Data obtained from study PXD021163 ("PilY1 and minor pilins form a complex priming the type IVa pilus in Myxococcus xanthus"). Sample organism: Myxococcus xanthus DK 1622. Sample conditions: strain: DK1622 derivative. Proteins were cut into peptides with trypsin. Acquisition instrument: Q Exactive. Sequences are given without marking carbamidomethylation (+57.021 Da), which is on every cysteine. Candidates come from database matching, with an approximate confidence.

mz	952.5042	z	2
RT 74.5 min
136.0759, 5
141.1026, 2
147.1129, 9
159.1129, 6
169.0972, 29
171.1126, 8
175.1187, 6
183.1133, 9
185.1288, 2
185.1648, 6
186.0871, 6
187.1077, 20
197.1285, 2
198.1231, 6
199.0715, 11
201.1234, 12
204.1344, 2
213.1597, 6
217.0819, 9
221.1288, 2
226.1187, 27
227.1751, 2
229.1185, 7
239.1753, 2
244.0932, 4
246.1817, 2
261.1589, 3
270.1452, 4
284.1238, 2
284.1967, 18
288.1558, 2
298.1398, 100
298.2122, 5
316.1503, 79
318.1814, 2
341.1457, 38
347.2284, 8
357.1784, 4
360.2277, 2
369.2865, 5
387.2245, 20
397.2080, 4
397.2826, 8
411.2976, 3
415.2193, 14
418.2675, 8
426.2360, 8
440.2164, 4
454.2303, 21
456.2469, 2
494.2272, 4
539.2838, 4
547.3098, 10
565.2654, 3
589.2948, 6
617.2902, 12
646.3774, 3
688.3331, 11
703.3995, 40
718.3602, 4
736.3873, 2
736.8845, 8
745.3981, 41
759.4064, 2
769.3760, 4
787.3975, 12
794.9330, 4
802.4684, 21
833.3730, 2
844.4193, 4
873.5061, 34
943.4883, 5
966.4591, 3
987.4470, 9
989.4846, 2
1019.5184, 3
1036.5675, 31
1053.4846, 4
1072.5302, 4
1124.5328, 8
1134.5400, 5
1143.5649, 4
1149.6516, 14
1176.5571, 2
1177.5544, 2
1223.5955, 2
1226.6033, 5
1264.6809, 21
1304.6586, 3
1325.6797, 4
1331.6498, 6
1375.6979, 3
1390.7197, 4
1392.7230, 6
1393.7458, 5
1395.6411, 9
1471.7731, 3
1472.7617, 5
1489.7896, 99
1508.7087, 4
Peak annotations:
ion	m/z
Imm-Y	136.08
y1	147.11
a2	159.11
b2-H2O	169.10
internal AV	171.11
internal TV-H2O	183.11
b2	187.11
internal VP	197.13
internal PQ-CO	198.12
internal SE-H2O	199.07
internal TV	201.12
internal SE	217.08
internal PQ	226.12
internal EV	229.12
internal QD	244.09
y2	246.18
a3	288.16
b3-H2O	298.14
b3	316.15
internal PQD	341.15
y3	347.23
internal QDL	357.18
a4	387.22
b4-H2O	397.21
b4	415.22
y4	418.27
internal VPQD	440.22
internal EVPQ	454.23
y5	547.31
internal PQDLY	617.29
y6	646.38
internal PQDLYA	688.33
y7	703.40
y14-H2O++	736.39
y14-NH3++	736.88
y14++	745.40
y15++	794.93
y8	802.47
y9	873.51
y10	1036.57
y11	1149.65
y12	1264.68
y14-H2O	1471.77
y14-NH3	1472.76
y14	1489.79
Putative IDs:
1. VSEVPQDLYAVGVEATVK (confident, 99%)
Mods: none | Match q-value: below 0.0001 | Protein match: Uncharacterized protein (MXAN_0027, Q1DGB3) | Protein positions: 211-228 | Taxon: Myxococcus xanthus | Measured neutral mass: 1902.994 Da